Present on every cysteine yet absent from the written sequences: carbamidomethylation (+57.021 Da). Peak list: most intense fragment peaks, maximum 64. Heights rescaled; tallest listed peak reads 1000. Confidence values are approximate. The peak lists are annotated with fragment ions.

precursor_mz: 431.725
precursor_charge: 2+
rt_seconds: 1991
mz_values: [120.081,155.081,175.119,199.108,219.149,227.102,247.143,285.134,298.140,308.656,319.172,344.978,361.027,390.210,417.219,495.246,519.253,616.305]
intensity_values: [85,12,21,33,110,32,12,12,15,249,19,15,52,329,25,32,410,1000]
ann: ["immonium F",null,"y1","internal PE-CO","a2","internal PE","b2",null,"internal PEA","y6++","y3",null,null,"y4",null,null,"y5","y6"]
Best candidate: FVPEAGSR
Estimated probability: 99%
Chemical formula: C38H59N11O12
Matched intensity: 94%
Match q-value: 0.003
From protein: Collagen alpha-3(VI) chain (COL6A3, P12111)
Protein positions: 1731-1738
Taxon: Homo sapiens
Neutral mass: 861.435 Da
Cleavage: one end was not made by the enzyme
Order not fixed by the main ion series: F1-V2, G6-S7

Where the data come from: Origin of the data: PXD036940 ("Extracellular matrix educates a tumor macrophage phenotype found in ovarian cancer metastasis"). Species of origin: Homo sapiens. Conditions of this sample: clinical group: ovarian cancer metastasis; extract: ECM enrichment, urea solubilization, trypsin digest. The enzyme used for digestion was trypsin. The peptides were measured on Q Exactive.